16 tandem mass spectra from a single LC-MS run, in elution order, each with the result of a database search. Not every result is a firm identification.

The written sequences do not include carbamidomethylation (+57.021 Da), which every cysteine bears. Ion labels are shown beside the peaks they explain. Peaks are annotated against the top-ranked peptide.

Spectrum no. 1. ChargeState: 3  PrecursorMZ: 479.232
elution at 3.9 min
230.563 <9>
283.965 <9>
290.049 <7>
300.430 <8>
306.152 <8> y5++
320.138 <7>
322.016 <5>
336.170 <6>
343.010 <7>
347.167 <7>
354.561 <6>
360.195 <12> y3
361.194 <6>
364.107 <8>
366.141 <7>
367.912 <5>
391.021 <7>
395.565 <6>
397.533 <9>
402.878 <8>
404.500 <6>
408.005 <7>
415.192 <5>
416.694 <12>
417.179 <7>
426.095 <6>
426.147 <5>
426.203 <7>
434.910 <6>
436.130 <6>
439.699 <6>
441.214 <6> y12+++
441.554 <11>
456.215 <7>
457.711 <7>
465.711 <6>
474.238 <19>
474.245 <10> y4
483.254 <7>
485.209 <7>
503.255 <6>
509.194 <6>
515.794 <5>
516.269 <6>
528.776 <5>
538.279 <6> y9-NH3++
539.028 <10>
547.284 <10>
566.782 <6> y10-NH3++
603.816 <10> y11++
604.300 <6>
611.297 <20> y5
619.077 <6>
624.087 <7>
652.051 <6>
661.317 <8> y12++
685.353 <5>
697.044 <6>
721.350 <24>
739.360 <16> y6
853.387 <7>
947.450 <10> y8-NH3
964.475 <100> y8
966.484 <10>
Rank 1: GGN[+0.9840]GGKPQQHNANR, fairly high, 95%
Modified residues: deamidation on N3 | Molecular formula: C56H90N24O21 | Calculated monoisotopic mass: 1434.6712 Da | Backbone bonds with an ion: 7 of 13

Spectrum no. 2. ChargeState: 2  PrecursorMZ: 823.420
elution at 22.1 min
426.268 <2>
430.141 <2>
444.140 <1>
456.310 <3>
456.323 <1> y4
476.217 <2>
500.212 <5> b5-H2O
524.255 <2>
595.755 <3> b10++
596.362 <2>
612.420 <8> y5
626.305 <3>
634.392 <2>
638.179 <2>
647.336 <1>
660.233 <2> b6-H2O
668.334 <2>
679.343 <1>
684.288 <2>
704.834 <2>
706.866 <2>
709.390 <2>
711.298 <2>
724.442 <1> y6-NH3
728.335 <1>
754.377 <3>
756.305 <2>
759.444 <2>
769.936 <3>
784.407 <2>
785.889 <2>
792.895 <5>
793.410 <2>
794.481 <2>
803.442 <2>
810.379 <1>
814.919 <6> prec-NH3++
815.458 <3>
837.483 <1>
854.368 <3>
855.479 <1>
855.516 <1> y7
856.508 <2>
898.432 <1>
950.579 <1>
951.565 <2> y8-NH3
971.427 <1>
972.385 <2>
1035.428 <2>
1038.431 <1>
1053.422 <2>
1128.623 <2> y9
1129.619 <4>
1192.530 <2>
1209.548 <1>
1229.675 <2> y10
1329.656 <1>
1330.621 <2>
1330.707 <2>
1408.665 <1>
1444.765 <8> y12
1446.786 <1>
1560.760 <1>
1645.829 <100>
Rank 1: SNQSTCINQ[+0.9840]RPLVK, medium, 80%

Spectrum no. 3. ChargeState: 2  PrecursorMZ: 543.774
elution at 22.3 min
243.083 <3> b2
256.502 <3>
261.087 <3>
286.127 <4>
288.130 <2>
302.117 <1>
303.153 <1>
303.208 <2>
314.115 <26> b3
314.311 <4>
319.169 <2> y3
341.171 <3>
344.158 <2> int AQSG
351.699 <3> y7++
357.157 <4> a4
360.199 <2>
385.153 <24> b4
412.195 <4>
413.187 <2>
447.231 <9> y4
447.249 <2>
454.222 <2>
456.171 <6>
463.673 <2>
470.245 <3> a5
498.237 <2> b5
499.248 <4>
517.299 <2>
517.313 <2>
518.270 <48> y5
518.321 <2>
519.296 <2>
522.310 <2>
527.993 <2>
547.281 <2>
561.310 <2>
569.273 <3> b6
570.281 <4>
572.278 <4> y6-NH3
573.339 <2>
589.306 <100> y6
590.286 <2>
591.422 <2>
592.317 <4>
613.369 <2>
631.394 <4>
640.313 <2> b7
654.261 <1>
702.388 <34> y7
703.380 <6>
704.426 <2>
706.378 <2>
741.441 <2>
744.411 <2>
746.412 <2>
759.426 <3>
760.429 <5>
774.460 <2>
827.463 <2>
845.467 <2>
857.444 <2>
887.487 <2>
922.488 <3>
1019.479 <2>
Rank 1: [-18.0106]-EMAALAAQSGR, medium, 75%

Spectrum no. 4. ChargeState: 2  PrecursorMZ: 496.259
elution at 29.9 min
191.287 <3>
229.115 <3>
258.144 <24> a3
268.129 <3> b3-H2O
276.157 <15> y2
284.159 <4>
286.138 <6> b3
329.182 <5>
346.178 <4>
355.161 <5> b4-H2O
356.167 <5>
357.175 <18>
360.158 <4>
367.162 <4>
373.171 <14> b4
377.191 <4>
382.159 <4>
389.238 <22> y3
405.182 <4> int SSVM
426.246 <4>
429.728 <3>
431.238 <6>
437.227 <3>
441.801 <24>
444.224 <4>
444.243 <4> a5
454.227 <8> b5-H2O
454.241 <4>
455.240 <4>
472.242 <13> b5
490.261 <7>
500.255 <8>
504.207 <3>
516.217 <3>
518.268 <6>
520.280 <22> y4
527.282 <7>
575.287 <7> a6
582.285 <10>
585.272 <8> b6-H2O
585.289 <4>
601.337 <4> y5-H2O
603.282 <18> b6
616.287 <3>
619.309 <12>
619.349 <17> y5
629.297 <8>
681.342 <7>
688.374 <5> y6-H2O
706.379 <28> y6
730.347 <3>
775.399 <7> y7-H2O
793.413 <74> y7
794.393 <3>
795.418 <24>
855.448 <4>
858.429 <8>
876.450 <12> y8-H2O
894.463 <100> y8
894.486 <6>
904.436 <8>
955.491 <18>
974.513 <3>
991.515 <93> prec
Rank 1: PTSSVMLEK, high, 99%
Modified residues: none | Molecular formula: C42H74N10O15S | Calculated monoisotopic mass: 990.5056 Da | Backbone bonds with an ion: 7 of 8 | Peptide ends: one end was not made by the enzyme

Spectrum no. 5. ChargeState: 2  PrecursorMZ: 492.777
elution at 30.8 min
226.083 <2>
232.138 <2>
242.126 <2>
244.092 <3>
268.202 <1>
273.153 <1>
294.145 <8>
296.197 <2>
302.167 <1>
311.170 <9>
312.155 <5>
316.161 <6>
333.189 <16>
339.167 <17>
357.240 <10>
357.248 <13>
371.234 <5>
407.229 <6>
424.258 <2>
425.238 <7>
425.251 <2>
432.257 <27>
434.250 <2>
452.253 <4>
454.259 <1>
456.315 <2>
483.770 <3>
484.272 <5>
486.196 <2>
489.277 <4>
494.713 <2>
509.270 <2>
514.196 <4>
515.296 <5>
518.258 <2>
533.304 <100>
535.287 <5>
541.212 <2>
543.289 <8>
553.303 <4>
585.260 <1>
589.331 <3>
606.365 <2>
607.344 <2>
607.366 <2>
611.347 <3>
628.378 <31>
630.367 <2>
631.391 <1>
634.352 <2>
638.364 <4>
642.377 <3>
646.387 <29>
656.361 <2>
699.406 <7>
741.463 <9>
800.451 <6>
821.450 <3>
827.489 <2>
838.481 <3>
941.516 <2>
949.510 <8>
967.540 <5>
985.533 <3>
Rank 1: no peptide assigned

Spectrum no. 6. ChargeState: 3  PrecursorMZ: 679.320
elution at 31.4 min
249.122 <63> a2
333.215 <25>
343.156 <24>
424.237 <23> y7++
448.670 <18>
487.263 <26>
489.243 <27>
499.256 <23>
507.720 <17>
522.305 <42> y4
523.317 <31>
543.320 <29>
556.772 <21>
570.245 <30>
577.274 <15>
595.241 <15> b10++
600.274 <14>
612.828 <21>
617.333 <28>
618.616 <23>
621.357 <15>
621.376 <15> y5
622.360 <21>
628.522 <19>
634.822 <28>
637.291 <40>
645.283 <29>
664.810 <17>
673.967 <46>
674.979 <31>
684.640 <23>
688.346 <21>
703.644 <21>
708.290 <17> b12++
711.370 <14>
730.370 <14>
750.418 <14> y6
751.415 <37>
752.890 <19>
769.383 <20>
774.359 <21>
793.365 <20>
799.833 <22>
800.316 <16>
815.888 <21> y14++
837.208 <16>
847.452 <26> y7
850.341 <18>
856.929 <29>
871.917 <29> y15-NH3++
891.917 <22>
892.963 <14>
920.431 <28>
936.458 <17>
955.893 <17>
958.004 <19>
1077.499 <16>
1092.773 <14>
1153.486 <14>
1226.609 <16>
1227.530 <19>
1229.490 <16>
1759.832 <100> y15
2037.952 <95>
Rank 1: FEEQGRPDDN[+0.9840]PEVFVTR, very low, 30%; alternatively FEEQ[+0.9840]GRPDDNPEVFVTR, very low, 20%

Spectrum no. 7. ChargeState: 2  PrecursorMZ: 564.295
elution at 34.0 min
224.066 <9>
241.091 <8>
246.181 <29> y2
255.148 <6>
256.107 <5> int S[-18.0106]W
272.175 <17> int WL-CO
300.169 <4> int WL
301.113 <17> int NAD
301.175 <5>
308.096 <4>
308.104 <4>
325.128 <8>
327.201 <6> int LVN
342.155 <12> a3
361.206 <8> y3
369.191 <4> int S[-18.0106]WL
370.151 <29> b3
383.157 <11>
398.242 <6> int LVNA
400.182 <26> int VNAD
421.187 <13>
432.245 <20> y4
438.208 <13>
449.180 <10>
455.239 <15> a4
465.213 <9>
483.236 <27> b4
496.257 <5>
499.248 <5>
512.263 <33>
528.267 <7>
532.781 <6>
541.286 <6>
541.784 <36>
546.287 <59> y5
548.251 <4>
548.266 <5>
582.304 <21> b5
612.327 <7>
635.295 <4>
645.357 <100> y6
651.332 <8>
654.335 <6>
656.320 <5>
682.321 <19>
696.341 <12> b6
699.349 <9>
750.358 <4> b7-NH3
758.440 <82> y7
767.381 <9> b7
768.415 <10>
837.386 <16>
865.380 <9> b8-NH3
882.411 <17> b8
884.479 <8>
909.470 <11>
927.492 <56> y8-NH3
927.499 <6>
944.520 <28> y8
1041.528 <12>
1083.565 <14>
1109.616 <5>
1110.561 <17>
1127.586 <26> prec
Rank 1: NS[-18.0106]WLVNADVK, fairly high, 90%
Modified residues: dehydration on S2 | Molecular formula: C51H78N14O15 | Calculated monoisotopic mass: 1126.5771 Da | Backbone bonds with an ion: 7 of 9

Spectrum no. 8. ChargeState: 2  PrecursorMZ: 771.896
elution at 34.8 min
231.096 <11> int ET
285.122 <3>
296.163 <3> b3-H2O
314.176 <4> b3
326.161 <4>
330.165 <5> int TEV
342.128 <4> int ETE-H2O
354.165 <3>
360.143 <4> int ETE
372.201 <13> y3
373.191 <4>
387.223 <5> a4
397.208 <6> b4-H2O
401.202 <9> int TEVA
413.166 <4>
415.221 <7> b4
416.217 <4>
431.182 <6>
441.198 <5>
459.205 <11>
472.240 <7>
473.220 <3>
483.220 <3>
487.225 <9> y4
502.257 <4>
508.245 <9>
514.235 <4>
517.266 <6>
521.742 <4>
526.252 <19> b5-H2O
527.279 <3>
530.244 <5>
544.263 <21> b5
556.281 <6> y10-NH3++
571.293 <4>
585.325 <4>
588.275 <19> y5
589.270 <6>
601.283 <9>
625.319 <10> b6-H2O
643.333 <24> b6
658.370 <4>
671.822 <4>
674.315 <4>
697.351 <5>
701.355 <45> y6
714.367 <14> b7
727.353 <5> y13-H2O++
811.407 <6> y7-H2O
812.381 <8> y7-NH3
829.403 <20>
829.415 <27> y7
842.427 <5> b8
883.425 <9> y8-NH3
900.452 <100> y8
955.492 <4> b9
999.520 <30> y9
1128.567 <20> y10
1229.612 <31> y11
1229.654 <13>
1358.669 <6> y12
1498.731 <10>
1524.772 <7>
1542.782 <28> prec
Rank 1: ALETEVAQLTDQS[-18.0106]R, medium, 70%; alternatively ALETEVAQLTD[-18.0106]QSR, very low, 15%

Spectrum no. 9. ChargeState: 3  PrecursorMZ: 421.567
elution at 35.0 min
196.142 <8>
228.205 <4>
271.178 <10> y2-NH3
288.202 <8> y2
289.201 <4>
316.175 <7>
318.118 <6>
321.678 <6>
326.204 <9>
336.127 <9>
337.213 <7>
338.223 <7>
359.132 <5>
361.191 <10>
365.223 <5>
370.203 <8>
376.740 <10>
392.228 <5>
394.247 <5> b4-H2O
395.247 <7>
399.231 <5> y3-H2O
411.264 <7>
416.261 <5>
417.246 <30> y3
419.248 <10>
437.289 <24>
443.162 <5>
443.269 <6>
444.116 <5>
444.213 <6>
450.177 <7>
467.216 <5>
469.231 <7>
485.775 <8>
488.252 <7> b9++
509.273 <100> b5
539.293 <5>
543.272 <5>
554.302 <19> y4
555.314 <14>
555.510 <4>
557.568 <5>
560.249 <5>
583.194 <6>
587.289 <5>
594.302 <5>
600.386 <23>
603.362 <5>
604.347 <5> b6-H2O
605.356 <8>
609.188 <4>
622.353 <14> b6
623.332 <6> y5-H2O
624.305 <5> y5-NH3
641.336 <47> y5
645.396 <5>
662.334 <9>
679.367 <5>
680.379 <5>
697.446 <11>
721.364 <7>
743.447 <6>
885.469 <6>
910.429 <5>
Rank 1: QLLGD[-18.0106]ISHELR, medium, 75%

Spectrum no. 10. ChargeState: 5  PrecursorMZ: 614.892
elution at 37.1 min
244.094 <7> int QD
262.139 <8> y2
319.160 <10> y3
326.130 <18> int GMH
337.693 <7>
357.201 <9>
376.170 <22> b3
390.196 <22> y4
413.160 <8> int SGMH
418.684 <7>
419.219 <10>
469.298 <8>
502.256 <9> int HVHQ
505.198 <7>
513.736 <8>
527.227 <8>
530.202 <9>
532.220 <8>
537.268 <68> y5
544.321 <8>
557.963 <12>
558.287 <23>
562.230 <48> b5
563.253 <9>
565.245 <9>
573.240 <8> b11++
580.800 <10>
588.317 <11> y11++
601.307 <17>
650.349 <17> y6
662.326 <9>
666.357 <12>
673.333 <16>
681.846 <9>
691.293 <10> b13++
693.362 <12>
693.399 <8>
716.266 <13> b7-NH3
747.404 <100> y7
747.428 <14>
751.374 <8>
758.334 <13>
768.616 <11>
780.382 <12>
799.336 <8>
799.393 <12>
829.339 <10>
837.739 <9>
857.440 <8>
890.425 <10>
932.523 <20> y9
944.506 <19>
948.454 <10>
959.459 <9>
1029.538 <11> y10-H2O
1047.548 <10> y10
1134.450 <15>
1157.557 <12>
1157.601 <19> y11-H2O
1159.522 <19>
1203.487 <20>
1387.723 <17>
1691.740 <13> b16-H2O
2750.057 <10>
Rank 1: PMFADNGSGMHVHQSIWQDGKPLFAGDK, fairly high, 90%
Modified residues: none | Molecular formula: C136H200N38O40S2 | Calculated monoisotopic mass: 3069.4225 Da | Backbone bonds with an ion: 13 of 27

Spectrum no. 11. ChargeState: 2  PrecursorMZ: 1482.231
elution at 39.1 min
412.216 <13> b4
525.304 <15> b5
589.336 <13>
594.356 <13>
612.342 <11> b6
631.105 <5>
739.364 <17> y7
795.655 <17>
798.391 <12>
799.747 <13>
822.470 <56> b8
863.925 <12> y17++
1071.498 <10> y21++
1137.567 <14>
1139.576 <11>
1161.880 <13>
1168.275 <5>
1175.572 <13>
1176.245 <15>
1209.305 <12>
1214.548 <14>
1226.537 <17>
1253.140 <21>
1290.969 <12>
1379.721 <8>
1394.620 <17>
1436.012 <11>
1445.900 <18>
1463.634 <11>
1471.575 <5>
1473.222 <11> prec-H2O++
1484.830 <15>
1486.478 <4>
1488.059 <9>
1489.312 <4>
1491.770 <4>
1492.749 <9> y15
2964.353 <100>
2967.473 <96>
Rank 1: TPNVLSPIPGCTYANPQ[+0.9840]VASVGYTEAGAK, low, 45%; alternatively TPNVLSPIPGCTYAN[+0.9840]PQVASVGYTEAGAK, very low, 30%

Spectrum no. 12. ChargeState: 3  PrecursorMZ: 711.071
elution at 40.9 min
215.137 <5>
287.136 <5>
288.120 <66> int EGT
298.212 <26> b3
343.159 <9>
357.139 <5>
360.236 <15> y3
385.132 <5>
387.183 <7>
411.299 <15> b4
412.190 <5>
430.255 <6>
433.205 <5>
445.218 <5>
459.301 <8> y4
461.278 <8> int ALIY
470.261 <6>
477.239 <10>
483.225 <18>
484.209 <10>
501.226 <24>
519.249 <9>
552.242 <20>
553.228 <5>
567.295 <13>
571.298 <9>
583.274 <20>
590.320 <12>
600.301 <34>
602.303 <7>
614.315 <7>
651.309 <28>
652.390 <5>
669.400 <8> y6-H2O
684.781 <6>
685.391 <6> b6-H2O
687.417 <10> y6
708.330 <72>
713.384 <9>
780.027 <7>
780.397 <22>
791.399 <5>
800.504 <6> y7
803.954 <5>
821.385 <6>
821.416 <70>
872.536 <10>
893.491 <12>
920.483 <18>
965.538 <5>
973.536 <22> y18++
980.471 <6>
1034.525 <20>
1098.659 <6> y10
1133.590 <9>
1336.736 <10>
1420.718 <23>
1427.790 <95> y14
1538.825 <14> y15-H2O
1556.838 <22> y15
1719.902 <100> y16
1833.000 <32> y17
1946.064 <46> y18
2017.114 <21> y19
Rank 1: IALIYEGTNGVQALDLVGRK as its M+1 isotope, high, 99%
Modified residues: none | Molecular formula: C95H160N26O29 | Calculated monoisotopic mass: 2129.1845 Da | Backbone bonds with an ion: 11 of 19

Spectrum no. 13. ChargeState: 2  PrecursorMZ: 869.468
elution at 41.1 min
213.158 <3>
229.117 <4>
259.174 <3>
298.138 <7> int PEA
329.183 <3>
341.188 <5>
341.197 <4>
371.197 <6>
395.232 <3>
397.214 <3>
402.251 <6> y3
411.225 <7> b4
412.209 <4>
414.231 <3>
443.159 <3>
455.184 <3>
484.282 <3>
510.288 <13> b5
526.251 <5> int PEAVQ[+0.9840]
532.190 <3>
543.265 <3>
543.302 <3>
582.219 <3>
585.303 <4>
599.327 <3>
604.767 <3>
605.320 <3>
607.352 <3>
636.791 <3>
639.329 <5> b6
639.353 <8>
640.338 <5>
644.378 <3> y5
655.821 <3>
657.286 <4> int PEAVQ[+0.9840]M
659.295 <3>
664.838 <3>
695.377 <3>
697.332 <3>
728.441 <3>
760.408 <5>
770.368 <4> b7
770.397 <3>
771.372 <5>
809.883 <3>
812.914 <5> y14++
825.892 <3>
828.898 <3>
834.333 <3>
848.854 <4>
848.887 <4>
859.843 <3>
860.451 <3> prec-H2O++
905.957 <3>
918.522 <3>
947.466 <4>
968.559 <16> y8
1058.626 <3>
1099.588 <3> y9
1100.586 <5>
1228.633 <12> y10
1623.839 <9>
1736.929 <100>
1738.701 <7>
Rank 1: IPEAVQ[+0.9840]MPNLIEVQR, high, 98%
Modified residues: deamidation on Q6 | Molecular formula: C76H128N20O24S | Calculated monoisotopic mass: 1736.9131 Da | Backbone bonds with an ion: 7 of 14

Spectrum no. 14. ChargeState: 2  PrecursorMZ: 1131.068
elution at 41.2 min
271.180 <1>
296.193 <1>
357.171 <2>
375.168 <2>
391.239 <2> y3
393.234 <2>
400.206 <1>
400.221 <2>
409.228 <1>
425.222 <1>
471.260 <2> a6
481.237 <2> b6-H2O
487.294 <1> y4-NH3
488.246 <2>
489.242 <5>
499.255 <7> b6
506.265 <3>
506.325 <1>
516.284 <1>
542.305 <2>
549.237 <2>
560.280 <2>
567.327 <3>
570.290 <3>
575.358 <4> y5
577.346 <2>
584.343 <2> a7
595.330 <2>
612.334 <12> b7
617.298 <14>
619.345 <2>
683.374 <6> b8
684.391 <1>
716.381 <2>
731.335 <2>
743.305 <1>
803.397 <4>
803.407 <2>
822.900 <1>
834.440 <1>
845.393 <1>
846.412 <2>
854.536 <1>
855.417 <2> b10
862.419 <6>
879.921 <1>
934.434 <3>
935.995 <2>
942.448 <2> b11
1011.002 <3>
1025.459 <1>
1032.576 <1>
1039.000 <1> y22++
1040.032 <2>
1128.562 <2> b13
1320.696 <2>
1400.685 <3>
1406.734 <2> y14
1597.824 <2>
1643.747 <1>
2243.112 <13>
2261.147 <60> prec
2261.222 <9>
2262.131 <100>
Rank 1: ALGGEAIAN[+0.9840]GSSVTDDAGVALMIK, fairly high, 85%
Modified residues: deamidation on N9 | Molecular formula: C95H161N25O36S | Calculated monoisotopic mass: 2260.1257 Da | Backbone bonds with an ion: 9 of 23

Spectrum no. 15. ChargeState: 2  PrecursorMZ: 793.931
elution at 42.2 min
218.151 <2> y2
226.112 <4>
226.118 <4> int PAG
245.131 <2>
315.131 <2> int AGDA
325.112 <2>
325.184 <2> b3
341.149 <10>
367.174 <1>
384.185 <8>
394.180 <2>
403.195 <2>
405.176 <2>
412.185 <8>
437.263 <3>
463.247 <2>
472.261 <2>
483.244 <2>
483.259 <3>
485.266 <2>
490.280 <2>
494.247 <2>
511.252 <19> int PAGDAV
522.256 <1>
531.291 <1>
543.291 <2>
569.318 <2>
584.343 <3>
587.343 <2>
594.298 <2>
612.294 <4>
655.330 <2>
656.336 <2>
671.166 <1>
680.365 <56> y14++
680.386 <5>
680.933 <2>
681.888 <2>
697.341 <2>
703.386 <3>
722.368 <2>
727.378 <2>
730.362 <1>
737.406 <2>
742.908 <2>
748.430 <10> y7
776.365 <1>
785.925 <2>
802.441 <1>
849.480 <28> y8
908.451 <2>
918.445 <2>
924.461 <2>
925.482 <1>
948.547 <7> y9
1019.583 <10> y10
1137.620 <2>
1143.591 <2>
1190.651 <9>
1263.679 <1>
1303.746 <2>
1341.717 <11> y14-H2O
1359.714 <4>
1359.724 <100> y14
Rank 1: NIPAGDAVTALQAFAK, fairly high, 90%
Modified residues: none | Molecular formula: C71H115N19O22 | Calculated monoisotopic mass: 1585.8464 Da | Backbone bonds with an ion: 7 of 15 | Peptide ends: one end was not made by the enzyme

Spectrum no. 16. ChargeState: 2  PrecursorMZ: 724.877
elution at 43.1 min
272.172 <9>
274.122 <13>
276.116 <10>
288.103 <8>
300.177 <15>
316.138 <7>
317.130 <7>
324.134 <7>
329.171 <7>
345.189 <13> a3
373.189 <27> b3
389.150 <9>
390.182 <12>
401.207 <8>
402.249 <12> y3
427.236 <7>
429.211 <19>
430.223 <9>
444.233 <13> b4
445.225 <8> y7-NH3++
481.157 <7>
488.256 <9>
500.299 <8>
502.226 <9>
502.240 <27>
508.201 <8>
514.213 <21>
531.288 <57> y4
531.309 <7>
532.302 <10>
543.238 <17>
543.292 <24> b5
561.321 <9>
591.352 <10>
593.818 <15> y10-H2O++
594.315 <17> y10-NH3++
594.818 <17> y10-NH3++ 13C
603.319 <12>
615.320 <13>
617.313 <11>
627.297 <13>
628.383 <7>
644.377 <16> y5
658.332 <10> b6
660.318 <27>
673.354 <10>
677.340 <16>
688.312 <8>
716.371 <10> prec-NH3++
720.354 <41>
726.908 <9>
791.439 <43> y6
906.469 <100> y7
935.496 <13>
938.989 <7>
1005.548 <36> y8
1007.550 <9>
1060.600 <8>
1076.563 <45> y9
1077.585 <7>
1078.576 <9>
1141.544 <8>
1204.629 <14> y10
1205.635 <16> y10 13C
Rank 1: LMQAVDFLELNR, fairly high, 90%
Modified residues: none | Molecular formula: C64H105N17O19S | Calculated monoisotopic mass: 1447.7493 Da | Backbone bonds with an ion: 8 of 11 | Peptide ends: one end was not made by the enzyme

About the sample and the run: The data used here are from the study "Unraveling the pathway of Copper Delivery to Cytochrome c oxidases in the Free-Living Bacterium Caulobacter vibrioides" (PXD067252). The sample is from Caulobacter vibrioides NA1000. Experimental condition: strain: NA1000; material: whole cells. The protease here was trypsin. Tandem mass spectra were obtained on timsTOF Pro.